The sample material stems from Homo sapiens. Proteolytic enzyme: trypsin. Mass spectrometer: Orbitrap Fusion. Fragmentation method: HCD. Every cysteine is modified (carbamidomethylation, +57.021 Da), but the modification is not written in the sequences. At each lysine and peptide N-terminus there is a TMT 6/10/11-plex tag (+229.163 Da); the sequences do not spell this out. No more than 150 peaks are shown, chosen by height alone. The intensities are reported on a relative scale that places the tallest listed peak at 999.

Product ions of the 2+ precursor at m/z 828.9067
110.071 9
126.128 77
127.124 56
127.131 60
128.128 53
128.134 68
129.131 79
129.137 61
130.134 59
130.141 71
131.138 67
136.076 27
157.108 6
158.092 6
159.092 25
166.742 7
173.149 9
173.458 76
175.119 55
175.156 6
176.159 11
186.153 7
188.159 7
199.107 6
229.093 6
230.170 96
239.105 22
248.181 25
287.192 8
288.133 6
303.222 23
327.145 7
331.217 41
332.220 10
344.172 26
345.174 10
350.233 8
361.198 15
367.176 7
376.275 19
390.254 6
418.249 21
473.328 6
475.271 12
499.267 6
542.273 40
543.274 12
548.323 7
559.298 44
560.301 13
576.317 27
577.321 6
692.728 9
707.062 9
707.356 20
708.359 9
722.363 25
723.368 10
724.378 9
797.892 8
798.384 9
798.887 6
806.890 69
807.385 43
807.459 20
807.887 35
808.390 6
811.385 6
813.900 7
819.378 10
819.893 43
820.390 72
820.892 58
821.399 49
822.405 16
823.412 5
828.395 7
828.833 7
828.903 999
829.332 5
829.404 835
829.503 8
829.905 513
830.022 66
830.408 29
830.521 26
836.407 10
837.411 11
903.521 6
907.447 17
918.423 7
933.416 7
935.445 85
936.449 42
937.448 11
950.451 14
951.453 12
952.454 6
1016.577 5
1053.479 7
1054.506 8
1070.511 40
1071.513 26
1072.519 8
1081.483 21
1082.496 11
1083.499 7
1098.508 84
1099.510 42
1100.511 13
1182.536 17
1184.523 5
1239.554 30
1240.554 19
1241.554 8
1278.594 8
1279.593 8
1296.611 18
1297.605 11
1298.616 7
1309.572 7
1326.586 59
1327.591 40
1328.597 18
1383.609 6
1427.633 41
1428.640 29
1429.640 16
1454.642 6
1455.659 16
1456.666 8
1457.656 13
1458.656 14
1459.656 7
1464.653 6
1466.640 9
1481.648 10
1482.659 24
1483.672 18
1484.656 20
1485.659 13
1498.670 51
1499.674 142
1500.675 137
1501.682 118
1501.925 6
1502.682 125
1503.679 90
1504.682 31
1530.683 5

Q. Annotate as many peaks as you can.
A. 175.119 (y(1)), 361.198 (y(2)), 559.298 (y(4)), 722.363 (y(5)), 836.407 (y(6)), 950.451 (y(7)), 1081.483 (y(8)), 1182.536 (y(9)), 1239.554 (y(10)), 1326.586 (y(11)), 331.217 (b(1)), 418.249 (b(2)), 475.271 (b(3)), 576.317 (b(4)), 707.356 (b(5)), 935.445 (b(7)), 1098.508 (b(8)), 1296.611 (b(10)), 157.108 (y(1)-H2O), 158.092 (y(1)-NH3), 344.172 (y(2)-NH3), 542.273 (y(4)-NH3), 819.378 (y(6)-NH3), 933.416 (y(7)-NH3), 1309.572 (y(11)-NH3), 918.423 (b(7)-NH3), 1278.594 (b(10)-H2O), 303.222 (a(1)), 390.254 (a(2)), 548.323 (a(4)), 907.447 (a(7)), 1070.511 (a(8)), 819.893 (precursor-H2O 2+), 820.390 (precursor-NH3 2+), 828.903 (precursor 2+), 199.107 (int PT), 229.093 (int NN), 288.133 (int TW), 136.076 (imm(Y)), 159.092 (imm(W)), 230.170 (whole tag), 126.128 (reporter), 127.124 (reporter), 127.131 (reporter), 128.128 (reporter), 128.134 (reporter), 129.131 (reporter), 129.137 (reporter), 130.134 (reporter), 130.141 (reporter), 131.138 (reporter), 332.220 (b(1) isotope), 345.174 (y(2)-NH3 isotope), 543.274 (y(4)-NH3 isotope), 560.301 (y(4) isotope), 577.321 (b(4) isotope), 708.359 (b(5) isotope), 723.368 (y(5) isotope), 724.378 (y(5) 2nd isotope), 820.892 (precursor-NH3 2+ isotope), 821.399 (precursor-NH3 2+ 2nd isotope), 829.404 (precursor 2+ isotope), 829.905 (precursor 2+ 2nd isotope), 830.408 (precursor 2+ 3rd isotope), 936.449 (b(7) isotope), 937.448 (b(7) 2nd isotope), 951.453 (y(7) isotope), 952.454 (y(7) 2nd isotope), 1071.513 (a(8) isotope), 1072.519 (a(8) 2nd isotope), 1099.510 (b(8) isotope), 1100.511 (b(8) 2nd isotope), 1240.554 (y(10) isotope), 1241.554 (y(10) 2nd isotope), 1279.593 (b(10)-H2O isotope), 1297.605 (b(10) isotope), 1298.616 (b(10) 2nd isotope), 1327.591 (y(11) isotope), 1328.597 (y(11) 2nd isotope)

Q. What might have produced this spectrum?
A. TSGTMNNYPTWR
How sure: 0.99
Lower-ranked matches: none

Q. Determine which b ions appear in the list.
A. b1, b2, b3, b4, b5, b7, b8 and b10.